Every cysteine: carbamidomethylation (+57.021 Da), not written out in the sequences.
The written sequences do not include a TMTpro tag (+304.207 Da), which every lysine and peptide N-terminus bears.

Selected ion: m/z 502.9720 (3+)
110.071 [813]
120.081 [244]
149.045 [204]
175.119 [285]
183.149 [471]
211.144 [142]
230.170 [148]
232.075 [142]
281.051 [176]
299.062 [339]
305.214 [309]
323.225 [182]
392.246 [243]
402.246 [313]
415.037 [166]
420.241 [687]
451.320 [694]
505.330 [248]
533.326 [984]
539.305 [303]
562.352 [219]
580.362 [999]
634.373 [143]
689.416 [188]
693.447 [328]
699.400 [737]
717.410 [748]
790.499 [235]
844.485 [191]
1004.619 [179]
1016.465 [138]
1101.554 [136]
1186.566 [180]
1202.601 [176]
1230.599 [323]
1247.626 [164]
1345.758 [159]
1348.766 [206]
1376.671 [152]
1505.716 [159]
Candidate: DLPSPIEK - 99%
PTMs: only the fixed ones | Formula: C56[13C]14H117N11[15N]4O20 | Monoisotopic mass: 1505.8950 Da | Precursor mass error: -0.6 ppm | Matched intensity: 56% | Precursor neutral mass: 1505.894 Da | Stretches of unproven order: P3-S4
Marked peaks: y_1 at 451.320; y_2 at 580.362; y_3 at 693.447; y_4 at 790.499; b_1 at 420.241; b_2 at 533.326; b_4 at 717.410; y_2-H2O at 562.352; b_4-H2O at 699.400; a_1 at 392.246; a_2 at 505.330; a_4 at 689.416; internal LP-CO at 183.149; internal LP at 211.144; tag ion at 305.214

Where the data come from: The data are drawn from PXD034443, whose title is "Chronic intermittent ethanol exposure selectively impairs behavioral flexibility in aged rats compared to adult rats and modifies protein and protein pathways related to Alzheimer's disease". The specimen is from Rattus norvegicus. Cleaved with trypsin. Spectra were acquired on Q Exactive HF.